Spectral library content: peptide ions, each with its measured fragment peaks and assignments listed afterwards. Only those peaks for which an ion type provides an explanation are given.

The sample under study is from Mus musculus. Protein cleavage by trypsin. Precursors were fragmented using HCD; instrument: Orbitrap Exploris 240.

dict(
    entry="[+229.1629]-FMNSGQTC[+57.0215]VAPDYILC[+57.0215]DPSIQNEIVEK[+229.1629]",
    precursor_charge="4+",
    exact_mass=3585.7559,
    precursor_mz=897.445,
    masses=np.array([133.043, 136.076, 185.092, 213.087, 230.169, 376.150, 376.275, 489.237, 505.318, 508.279, 602.318, 604.386, 622.321, 669.317, 709.353, 717.470, 766.375, 846.513, 866.438, 894.433, 960.555, 977.470, 995.481, 1071.590, 1088.615, 1127.518, 1155.511, 1254.579, 1325.617, 1385.783]),
    heights=np.array([202, 110, 117, 408, 272, 580, 546, 461, 681, 101, 121, 1000, 219, 112, 226, 470, 308, 187, 88, 407, 267, 141, 257, 120, 198, 85, 283, 270, 465, 260]),
    ann=["C(cam) immonium", "Y immonium", "internal-PS", "internal-PD", "cleaved tag", "internal-PDY", "y1", "internal-PDYI", "y2", "b2", "internal-PDYIL", "y3", "b3", "internal-PSIQNE", "b4", "y4", "b5", "y5", "a6", "b6", "y6", "b7-H2O", "b7", "y7-NH3", "y7", "a8", "b8", "b9", "b10", "y10"]
)
Reliability: 0.99

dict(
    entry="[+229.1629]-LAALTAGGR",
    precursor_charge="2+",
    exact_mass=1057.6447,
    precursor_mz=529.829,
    masses=np.array([112.087, 158.092, 175.119, 230.169, 272.135, 315.259, 343.254, 414.291, 485.328, 598.412, 645.368, 699.459, 716.401]),
    heights=np.array([84, 141, 393, 1000, 78, 143, 209, 116, 158, 134, 73, 128, 261]),
    ann=["R-NH3 immonium", "y1-NH3", "y1", "cleaved tag", "y3-NH3", "a1", "b1", "b2", "b3", "b4", "y7", "b5", "y8"]
)
Reliability: 0.99

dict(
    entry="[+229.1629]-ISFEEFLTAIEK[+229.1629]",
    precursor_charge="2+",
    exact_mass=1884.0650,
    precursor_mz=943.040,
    masses=np.array([120.081, 230.170, 315.259, 343.254, 376.275, 430.286, 505.319, 618.401, 706.396, 790.487, 835.440, 982.509]),
    heights=np.array([176, 1000, 84, 135, 410, 78, 92, 66, 67, 68, 103, 72]),
    ann=["F immonium", "cleaved tag", "a1", "b1", "y1", "b2", "y2", "y3", "b4", "y5", "b5", "b6"]
)
Reliability: 0.99

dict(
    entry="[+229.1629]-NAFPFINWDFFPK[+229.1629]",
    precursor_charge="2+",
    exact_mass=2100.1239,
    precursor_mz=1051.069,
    masses=np.array([120.081, 159.091, 217.133, 230.170, 245.128, 301.130, 316.218, 344.213, 358.212, 376.275, 387.255, 415.250, 416.156, 472.256, 473.328, 534.323, 545.293, 562.318, 620.397, 659.372, 767.464, 773.363, 778.444, 806.440, 882.491, 891.528, 919.523, 1033.566, 1068.573, 1182.617, 1334.672, 1481.745]),
    heights=np.array([186, 57, 66, 417, 103, 57, 41, 309, 41, 140, 254, 673, 57, 55, 1000, 246, 39, 698, 179, 39, 181, 44, 100, 190, 91, 57, 132, 98, 39, 58, 78, 29]),
    ann=["F immonium", "W immonium", "internal-FP-CO", "cleaved tag", "internal-FP", "internal-NW", "a1", "b1", "internal-PFI", "y1", "a2", "b2", "internal-NWD", "internal-PFIN", "y2", "a3", "b3-NH3", "b3", "y3", "b4", "y4", "internal-PFINWD", "a5", "b5", "y5", "a6", "b6", "b7", "y6", "y7", "b9", "b10"]
)
Reliability: 0.99